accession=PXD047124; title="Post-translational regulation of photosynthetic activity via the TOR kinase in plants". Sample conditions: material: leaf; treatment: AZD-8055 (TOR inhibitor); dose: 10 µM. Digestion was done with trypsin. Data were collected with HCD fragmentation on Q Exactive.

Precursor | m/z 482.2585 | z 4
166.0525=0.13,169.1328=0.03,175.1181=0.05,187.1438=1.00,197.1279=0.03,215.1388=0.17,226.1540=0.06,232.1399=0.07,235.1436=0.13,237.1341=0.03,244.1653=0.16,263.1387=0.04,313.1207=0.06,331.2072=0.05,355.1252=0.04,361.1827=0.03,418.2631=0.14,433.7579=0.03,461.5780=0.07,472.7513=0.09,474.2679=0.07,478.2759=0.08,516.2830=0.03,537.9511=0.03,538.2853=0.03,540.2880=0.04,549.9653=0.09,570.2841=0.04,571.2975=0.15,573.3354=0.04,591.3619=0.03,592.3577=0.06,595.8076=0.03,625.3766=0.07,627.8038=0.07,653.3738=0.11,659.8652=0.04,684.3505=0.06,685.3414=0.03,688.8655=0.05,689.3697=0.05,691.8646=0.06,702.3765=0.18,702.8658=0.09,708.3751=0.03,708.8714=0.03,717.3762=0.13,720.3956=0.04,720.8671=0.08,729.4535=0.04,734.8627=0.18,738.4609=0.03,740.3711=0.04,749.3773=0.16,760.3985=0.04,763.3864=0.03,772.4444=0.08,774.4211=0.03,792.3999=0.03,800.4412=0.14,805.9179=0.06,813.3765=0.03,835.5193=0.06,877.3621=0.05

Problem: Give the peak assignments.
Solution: {"a2": 187.1438, "b2-H2O": 197.1279, "b2": 215.1388, "y2-H2O": 226.1540, "y2": 244.1653, "y8²⁺": 418.2631, "y12³⁺": 461.5780, "y9-NH3²⁺": 474.2679, "y15³⁺": 571.2975, "int(PGARPI)": 592.3577, "y12-CH4SO²⁺": 659.8652, "y12²⁺": 691.8646, "y13-CH4SO²⁺": 717.3762, "y7": 738.4609, "y13-H2O²⁺": 740.3711, "y13²⁺": 749.3773, "y14²⁺": 805.9179, "y8": 835.5193}

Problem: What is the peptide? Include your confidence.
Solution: TLTIDM(ox)RDEPGARPIPK
Est. probability: 99%

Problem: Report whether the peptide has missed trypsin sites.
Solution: 1, namely after R7.